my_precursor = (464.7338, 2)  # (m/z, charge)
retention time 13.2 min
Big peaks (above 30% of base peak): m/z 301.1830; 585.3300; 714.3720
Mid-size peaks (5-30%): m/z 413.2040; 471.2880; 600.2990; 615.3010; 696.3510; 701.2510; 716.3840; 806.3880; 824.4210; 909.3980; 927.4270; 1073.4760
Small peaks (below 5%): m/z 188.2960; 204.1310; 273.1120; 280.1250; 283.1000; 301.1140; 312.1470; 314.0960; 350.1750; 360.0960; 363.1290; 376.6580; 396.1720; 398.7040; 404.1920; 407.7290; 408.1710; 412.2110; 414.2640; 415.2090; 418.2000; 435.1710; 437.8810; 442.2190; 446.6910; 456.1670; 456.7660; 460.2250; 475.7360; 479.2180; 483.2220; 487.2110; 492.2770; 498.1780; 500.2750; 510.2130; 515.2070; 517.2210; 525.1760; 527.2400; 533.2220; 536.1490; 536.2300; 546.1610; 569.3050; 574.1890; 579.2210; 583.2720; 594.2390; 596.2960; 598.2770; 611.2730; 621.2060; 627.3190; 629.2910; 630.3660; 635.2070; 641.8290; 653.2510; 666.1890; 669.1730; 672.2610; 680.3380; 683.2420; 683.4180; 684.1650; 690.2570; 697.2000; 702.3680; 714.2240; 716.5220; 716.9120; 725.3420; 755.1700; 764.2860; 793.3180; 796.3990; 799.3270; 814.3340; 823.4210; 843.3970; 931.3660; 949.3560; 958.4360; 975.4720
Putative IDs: {"DVENGLPGK": 0.99}
Mods: none | Backbone bonds with an ion: 6 of 8 | Source protein: PWWP domain-containing protein (PDIGIT_LOCUS2100, A0A9W4U6I9) | Location: 224-232 | Precursor neutral mass: 927.453 Da
Identified fragments:
714.3720: y7
585.3300: y6
301.1830: y3
696.3510: y7-H2O
471.2880: y5
515.2070: b5
498.1780: b5-NH3
725.3420: b7
796.3990: y8-NH3
398.7040: y8-NH3^2
283.1000: int ENG-H2O
611.2730: b6-NH3
301.1140: int ENG
487.2110: a5
204.1310: y2
414.2640: y4

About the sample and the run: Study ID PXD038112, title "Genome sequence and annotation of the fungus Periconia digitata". The sample analysed here came from Periconia digitata. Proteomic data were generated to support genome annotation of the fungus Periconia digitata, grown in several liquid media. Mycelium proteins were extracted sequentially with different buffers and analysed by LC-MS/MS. Experimental condition: strain: Y3 (CNCM I-4278); material: mycelium. Proteolytic enzyme: trypsin. Recorded on timsTOF Pro.